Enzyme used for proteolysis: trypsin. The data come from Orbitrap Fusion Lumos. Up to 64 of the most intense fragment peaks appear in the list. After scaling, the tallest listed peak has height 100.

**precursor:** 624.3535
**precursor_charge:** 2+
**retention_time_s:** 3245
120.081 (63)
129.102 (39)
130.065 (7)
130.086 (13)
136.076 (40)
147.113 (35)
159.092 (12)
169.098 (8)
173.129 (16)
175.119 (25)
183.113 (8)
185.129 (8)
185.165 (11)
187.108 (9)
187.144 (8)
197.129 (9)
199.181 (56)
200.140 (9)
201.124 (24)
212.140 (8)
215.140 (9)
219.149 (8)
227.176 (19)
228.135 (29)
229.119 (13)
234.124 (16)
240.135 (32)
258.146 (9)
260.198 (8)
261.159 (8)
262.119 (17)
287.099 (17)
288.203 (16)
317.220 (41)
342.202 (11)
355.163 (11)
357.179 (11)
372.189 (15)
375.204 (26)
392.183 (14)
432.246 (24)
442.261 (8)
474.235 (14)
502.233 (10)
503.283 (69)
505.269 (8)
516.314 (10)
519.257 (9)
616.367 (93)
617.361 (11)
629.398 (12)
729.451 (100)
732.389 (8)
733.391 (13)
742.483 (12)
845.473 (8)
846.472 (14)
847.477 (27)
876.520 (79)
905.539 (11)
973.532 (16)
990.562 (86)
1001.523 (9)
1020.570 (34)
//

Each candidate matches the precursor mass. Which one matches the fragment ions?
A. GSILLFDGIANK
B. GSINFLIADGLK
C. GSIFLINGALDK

Which one? B, GSINFLIADGLK.

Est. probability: 99%
Identified fragments:
y7: 729.451
y6: 616.367
y9: 990.562
y8: 876.520
y5: 503.283
imm(F): 120.081
internal LI-CO: 199.181
y3: 317.220
y1-H2O: 129.102
y1: 147.113
b3-H2O: 240.135
internal IN: 228.135
internal INF: 375.204
internal SI: 201.124
y4: 432.246
internal LI: 227.176
internal NF: 262.119
internal SI-CO: 173.129
y9-NH3: 973.532
internal NF-CO: 234.124
b4: 372.189
y1-NH3: 130.086
internal IADG: 357.179
b4-NH3: 355.163
b5-NH3: 502.233
b5: 519.257
internal IN-CO: 200.140
b3: 258.146
internal FL: 261.159
y2: 260.198
internal IA: 185.129
internal SI-H2O: 183.113